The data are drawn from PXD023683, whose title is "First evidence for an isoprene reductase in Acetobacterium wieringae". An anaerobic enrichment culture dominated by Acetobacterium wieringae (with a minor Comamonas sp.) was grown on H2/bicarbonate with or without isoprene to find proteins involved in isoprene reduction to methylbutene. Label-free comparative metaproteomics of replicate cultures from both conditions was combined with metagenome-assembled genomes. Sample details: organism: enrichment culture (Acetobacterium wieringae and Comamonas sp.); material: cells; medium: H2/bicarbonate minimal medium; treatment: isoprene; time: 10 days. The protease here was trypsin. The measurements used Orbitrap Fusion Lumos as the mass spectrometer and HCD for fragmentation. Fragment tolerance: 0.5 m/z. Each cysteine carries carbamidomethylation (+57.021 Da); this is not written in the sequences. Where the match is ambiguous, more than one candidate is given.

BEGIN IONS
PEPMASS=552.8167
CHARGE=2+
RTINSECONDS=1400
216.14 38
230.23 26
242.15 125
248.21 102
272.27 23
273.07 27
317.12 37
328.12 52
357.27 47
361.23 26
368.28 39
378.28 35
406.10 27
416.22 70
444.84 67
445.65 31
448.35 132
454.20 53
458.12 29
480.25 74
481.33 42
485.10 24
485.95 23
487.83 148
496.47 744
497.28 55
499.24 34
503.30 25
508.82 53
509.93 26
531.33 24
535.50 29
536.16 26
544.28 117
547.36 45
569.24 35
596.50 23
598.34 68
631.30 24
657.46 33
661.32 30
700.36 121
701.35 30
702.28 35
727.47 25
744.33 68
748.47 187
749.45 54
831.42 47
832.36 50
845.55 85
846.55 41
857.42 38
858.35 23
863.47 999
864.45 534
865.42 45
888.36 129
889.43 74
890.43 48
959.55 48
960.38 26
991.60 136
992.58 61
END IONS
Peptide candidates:
#1 IKDSNVSITK - secure
Theoretical neutral mass: 1103.6186 Da; Precursor mass error: +0.2 ppm; Backbone bonds with an ion: 7 of 9; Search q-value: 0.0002; Stretches of unproven order: S4-N5, T9-K10
Ion assignments: y2-H2O = 230.23 | b2 = 242.15 | y2 = 248.21 | b3 = 357.27 | y3 = 361.23 | a4 = 416.22 | y4 = 448.35 | y9++ = 496.47 | y5 = 547.36 | b6 = 657.46 | b7-NH3 = 727.47 | y7 = 748.47 | y7 iso1 = 749.45 | y8-H2O = 845.55 | b8 = 857.42 | b8 iso1 = 858.35 | y8 = 863.47 | y8 iso1 = 864.45 | y9 = 991.60 | y9 iso1 = 992.58